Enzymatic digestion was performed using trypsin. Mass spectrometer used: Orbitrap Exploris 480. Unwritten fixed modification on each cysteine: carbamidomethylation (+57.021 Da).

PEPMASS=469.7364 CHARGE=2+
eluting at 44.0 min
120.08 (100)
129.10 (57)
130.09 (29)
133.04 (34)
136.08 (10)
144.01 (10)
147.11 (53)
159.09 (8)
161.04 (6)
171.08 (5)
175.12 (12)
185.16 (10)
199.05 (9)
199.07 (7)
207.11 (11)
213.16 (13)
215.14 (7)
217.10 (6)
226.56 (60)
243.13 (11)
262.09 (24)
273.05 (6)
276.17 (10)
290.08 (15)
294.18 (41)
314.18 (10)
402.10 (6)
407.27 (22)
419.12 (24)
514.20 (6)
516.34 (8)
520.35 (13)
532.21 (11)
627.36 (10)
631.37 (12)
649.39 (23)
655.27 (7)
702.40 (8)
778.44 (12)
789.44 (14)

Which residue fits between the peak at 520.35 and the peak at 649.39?
The observed gap, 129.04, agrees with the residue mass of glutamate (E), 129.04.

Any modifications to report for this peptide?
Negative.

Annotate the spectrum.
147.11 = y1, 294.18 = y2, 407.27 = y3, 520.35 = y4, 649.39 = y5, 778.44 = y6, 290.08 = b2, 419.12 = b3, 532.21 = b4, 129.10 = y1-18, 130.09 = y1-17, 276.17 = y2-18, 514.20 = b4-18, 133.04 = a1, 262.09 = a2, 215.14 = internal EI-28, 243.13 = internal EI, 120.08 = imm F

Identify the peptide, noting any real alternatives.
CEEILFK
Reliability: 99%

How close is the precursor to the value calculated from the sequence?
Taking 469.7362 as the calculated m/z, the error equals +0.4 ppm.

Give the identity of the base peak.
Ion: imm F. m/z: 120.08. Corresponds to the immonium ion of phenylalanine.

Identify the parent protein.
Glycerol dehydrogenase (DAEQUDRAFT_733263, A0A165L5K8, Daedalea quercina), residues 211 to 217; the same sequence is also encoded elsewhere (other genes: 1).